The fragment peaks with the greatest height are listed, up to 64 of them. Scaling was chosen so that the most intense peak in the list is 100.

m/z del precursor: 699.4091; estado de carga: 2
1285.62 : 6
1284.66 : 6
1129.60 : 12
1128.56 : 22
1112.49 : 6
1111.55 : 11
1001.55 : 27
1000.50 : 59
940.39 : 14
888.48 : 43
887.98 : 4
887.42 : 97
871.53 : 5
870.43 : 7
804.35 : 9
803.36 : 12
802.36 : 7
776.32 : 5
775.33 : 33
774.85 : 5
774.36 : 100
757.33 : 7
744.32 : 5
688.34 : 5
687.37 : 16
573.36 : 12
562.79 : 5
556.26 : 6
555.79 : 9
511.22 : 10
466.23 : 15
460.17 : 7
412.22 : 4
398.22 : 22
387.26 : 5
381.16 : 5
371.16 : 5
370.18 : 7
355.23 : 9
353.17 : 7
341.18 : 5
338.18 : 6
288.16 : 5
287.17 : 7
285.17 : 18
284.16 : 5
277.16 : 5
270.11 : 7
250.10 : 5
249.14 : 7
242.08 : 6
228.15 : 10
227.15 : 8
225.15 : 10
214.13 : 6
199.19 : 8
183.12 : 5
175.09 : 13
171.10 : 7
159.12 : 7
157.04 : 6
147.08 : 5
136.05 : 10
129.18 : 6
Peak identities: 157.04 is y(1)-H2O, 171.10 is b(2), 175.09 is y(1), 242.08 is a(3), 270.11 is b(3), 381.16 is b(4)-NH3, 387.26 is y(3), 398.22 is b(4), 511.22 is b(5), 555.79 is y(10)-H2O(2+), 556.26 is y(5)-NH3, 573.36 is y(5), 687.37 is y(6), 688.34 is y(6) 13C, 757.33 is y(7)-NH3, 774.36 is y(7), 870.43 is y(8)-NH3, 871.53 is y(8)-NH3 13C, 887.42 is y(8), 1000.50 is y(9), 1001.55 is y(9) 13C, 1111.55 is y(10)-NH3, 1112.49 is y(10)-NH3 13C, 1128.56 is y(10), 1129.60 is y(10) 13C, 1284.66 is y(12), 1285.62 is y(12) 13C
Call: IGVQLISNGEIVR
Posterior probability: 99%
Chemical formula: C61H108N18O19 | Theoretical neutral mass: 1396.8038 Da | Precursor error: -0.1 ppm | Bond coverage: 10 of 12 | Precursor neutral mass: 1396.804 Da | Stretches of unproven order: G9-E10, I11-V12

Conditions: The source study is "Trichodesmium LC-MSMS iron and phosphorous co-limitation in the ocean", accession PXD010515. The analysed material came from Trichodesmium erythraeum IMS101. Conditions of this sample: strain: IMS101. Proteins were cut into peptides with trypsin. Which instrument? Orbitrap Fusion. Fragment masses are of low resolution, good to about 0.5 m/z.